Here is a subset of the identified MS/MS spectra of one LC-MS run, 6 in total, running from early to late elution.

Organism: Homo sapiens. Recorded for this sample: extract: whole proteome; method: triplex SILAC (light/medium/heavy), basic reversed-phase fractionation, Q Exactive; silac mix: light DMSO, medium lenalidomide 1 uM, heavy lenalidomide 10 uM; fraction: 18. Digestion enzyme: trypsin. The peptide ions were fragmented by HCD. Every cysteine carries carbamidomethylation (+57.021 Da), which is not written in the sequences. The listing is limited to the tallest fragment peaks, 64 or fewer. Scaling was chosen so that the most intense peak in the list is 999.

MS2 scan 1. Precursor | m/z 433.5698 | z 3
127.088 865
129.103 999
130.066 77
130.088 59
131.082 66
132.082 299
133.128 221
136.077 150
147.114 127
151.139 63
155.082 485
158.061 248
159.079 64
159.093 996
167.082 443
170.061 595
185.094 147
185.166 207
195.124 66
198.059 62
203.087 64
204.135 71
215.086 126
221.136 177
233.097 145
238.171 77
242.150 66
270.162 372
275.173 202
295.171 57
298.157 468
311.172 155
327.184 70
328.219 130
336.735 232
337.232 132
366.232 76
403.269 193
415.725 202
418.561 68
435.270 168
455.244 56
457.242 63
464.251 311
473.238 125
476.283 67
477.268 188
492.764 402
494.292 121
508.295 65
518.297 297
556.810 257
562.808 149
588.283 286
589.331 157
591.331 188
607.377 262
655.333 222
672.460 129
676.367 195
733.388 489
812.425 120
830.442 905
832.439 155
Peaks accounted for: 147.114 [y1], 204.135 [y2], 275.173 [y3], 403.269 [y4], 518.297 [y5], 589.331 [y6], 295.171 [y6^2+], 676.367 [y7], 733.388 [y8], 830.442 [y9], 415.725 [y9^2+], 464.251 [y10^2+], 492.764 [y11^2+], 556.810 [y12^2+], 129.103 [y1-H2O], 130.088 [y1-NH3], 812.425 [y9-H2O], 455.244 [y10-H2O^2+], 298.157 [b2-NH3], 159.093 [imm W]
Best match: WKGPPGSADKAGK [very high]
Formula: C58H91N17O17; Residues whose order the peaks leave open: none

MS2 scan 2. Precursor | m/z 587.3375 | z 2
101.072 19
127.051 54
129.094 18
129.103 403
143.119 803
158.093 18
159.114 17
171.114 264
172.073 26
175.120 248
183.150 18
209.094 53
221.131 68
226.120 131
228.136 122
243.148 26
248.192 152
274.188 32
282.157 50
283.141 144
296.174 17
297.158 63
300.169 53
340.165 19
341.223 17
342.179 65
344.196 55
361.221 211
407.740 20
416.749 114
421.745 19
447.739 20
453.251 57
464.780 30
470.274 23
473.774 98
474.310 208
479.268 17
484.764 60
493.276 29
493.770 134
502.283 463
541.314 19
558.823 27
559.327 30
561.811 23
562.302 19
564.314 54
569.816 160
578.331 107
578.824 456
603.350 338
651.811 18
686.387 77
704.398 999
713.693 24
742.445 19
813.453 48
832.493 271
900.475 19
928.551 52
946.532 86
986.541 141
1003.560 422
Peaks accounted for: 175.120 [y1], 274.188 [y2], 361.221 [y3], 474.310 [y4], 603.350 [y5], 704.398 [y6], 832.493 [y7], 416.749 [y7^2+], 946.532 [y8], 473.774 [y8^2+], 1003.560 [y9], 502.283 [y9^2+], 558.823 [y10^2+], 171.114 [b2], 228.136 [b3], 342.179 [b4], 470.274 [b5], 813.453 [b8], 900.475 [b9], 158.093 [y1-NH3], 344.196 [y3-NH3], 686.387 [y6-H2O], 407.740 [y7-H2O^2+], 986.541 [y9-NH3], 493.276 [y9-H2O^2+], 493.770 [y9-NH3^2+], 453.251 [b5-NH3], 143.119 [a2], 578.331 [precursor-H2O^2+], 578.824 [precursor-NH3^2+], 172.073 [int. GN], 243.148 [int. NK], 300.169 [int. GNK], 559.327 [y10^2+ 13C]
Best match: GIGNKTEISVR [very high]
Formula: C49H88N16O17; Residues whose order the peaks leave open: none

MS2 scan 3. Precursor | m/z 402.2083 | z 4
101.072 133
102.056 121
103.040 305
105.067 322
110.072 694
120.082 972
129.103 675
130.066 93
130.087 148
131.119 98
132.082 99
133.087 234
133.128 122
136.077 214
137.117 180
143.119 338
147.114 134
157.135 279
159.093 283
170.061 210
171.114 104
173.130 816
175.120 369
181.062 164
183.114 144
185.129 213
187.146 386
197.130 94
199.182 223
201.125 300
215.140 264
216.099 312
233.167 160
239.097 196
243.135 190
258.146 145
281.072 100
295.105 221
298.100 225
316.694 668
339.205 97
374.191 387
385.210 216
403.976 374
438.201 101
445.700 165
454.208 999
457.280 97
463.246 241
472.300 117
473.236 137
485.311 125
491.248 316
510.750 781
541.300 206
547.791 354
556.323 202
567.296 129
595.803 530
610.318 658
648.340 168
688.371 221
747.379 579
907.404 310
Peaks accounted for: 175.120 [y1], 463.246 [y3], 610.318 [y4], 747.379 [y5], 374.191 [y5^2+], 907.404 [y6], 454.208 [y6^2+], 510.750 [y7^2+], 567.296 [y8^2+], 595.803 [y9^2+], 216.099 [b2], 473.236 [b5], 445.700 [y6-NH3^2+], 258.146 [int. SLG], 101.072 [imm Q], 110.072 [imm H], 120.082 [imm F]
Best match: SQSLGIICHFCKR [very high]
Formula: C68H112N22O19S2; Residues whose order the peaks leave open: S1-Q2, S3-L4, C11-K12

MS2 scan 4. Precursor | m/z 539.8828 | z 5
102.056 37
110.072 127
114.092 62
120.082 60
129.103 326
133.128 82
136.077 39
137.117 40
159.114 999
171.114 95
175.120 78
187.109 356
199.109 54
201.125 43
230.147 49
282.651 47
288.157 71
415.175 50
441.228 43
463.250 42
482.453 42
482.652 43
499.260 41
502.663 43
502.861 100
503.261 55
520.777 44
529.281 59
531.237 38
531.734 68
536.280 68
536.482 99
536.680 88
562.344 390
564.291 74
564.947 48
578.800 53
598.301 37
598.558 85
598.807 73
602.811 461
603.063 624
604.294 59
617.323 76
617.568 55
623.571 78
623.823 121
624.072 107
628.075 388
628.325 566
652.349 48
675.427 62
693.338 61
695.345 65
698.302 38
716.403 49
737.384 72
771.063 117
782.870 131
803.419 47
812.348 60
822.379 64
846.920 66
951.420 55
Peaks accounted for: 175.120 [y1], 463.250 [y3], 564.291 [y4], 282.651 [y4^2+], 693.338 [y5], 822.379 [y6], 951.420 [y7], 604.294 [y9^2+], 782.870 [y12^2+], 846.920 [y13^2+], 564.947 [y13^3+], 737.384 [y17^3+], 771.063 [y18^3+], 803.419 [y19^3+], 482.453 [y19^5+], 502.663 [y20^5+], 187.109 [b2], 288.157 [b3], 531.237 [y8-H2O^2+], 531.734 [y8-NH3^2+], 159.114 [a2], 536.280 [precursor-H2O^5+], 536.482 [precursor-NH3^5+], 716.403 [int. PTKEFL], 102.056 [imm E], 120.082 [imm F], 482.652 [y19^5+ 13C], 502.861 [y20^5+ 13C], 536.680 [precursor-NH3^5+ 13C]
Best match: SVTPTKEFLKDEIKQEEETCKR [very high]
Formula: C115H191N31O41S; Residues whose order the peaks leave open: S1-V2, K6-L9, D11-I13, K14-Q15, C20-K21

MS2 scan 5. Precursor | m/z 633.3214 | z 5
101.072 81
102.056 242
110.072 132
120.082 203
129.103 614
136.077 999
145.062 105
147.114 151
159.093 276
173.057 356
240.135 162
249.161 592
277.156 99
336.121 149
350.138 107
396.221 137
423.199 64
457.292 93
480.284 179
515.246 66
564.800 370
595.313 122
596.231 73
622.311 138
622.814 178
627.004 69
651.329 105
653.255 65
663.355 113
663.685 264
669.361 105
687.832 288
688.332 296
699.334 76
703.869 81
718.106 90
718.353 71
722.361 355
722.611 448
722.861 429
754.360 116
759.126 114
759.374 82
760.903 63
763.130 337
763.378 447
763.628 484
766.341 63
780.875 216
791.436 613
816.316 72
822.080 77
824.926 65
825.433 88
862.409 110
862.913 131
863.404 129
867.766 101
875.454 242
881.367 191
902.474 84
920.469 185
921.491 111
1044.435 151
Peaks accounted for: 147.114 [y1], 480.284 [y4], 595.313 [y5], 791.436 [y7], 396.221 [y7^2+], 920.469 [y8], 703.869 [y12^2+], 824.926 [y14^2+], 875.454 [y15^2+], 669.361 [y17^3+], 822.080 [y21^3+], 867.766 [y22^3+], 277.156 [b2], 129.103 [y1-H2O], 902.474 [y8-H2O], 249.161 [a2], 350.138 [int. YGE], 423.199 [int. GEVH], 515.246 [int. QEKE], 101.072 [imm Q], 102.056 [imm E], 110.072 [imm H], 120.082 [imm F], 136.077 [imm Y], 825.433 [y14^2+ 13C]
Best match: IYGEVHDDLDQKTEITQEKEPVDFSVK [high]
Formula: C139H216N34O50; Residues whose order the peaks leave open: I1-Y2, G3-V5, D7-D10, Q11-K12, E14-I15, T16-K19, P21-V22, F24-V26

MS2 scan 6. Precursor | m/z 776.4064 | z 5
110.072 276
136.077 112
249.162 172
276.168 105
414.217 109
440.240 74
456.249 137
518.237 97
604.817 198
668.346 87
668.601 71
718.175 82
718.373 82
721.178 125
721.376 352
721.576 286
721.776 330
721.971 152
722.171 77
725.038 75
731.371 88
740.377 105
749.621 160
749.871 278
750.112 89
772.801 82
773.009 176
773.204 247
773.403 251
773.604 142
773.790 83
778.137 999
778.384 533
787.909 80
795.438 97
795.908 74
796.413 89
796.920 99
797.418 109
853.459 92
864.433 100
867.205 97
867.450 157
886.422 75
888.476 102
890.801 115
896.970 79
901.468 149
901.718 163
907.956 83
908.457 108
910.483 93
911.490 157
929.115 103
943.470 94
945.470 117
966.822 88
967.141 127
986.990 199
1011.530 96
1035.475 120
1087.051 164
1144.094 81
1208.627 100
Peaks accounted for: 440.240 [y3], 910.483 [y7], 1011.530 [y8], 795.908 [y13^2+], 864.433 [y14^2+], 907.956 [y15^2+], 943.470 [y16^2+], 986.990 [y17^2+], 1087.051 [y19^2+], 725.038 [y19^3+], 890.801 [y24^3+], 721.178 [y32^5+], 414.217 [b3], 911.490 [b7], 456.249 [b7^2+], 1208.627 [b10], 604.817 [b10^2+], 740.377 [b13^2+], 796.920 [b14^2+], 853.459 [b15^2+], 896.970 [b16^2+], 731.371 [b13-H2O^2+], 787.909 [b14-H2O^2+], 249.162 [a2], 772.801 [precursor-H2O^5+], 773.009 [precursor-NH3^5+], 110.072 [imm H], 136.077 [imm Y], 721.376 [y32^5+ 13C], 721.576 [y32^5+ 13C2], 721.776 [y32^5+ 13C3], 773.204 [precursor-NH3^5+ 13C], 773.403 [precursor-NH3^5+ 13C2], 773.604 [precursor-NH3^5+ 13C3], 796.413 [y13^2+ 13C], 797.418 [b14^2+ 13C], 908.457 [y15^2+ 13C]
Best match: YLHQNRVPAEPSSLLSLSASHNQLSHTDLELHQR [high]
Formula: C167H265N53O54; Residues whose order the peaks leave open: Y1-L2, Q4-V7, P8-E10, P11-S13, N22-H26, D28-L31, H32-R34